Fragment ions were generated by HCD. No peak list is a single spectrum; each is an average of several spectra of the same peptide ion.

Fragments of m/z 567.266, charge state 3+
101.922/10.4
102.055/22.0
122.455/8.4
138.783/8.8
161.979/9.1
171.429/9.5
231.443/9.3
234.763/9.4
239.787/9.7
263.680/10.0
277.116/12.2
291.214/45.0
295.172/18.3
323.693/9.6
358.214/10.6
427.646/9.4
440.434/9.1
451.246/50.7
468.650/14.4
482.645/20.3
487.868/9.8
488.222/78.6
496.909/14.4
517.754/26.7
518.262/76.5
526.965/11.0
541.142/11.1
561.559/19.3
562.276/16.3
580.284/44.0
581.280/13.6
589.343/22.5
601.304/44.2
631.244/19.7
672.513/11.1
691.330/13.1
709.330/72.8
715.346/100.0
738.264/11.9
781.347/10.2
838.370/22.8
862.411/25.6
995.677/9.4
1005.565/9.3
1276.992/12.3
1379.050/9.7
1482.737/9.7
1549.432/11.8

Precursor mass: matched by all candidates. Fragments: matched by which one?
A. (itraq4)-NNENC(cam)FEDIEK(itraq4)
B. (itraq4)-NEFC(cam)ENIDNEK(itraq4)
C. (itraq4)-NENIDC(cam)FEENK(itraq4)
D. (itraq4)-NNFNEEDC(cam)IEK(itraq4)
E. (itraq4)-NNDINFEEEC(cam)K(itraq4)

It is E, (itraq4)-NNDINFEEEC(cam)K(itraq4). Totals of matched b and y ions: 1 for A, 1 for B, 1 for C, 1 for D and 9 for E.

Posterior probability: 99%
Peak identities:
102.06,immonium E
277.12,int FE
291.21,y1
451.25,y2
488.22,b3
562.28,y3-H2O
580.28,y3
581.28,y3 iso1
601.30,b4
709.33,y4
715.35,b5
838.37,y5
862.41,b6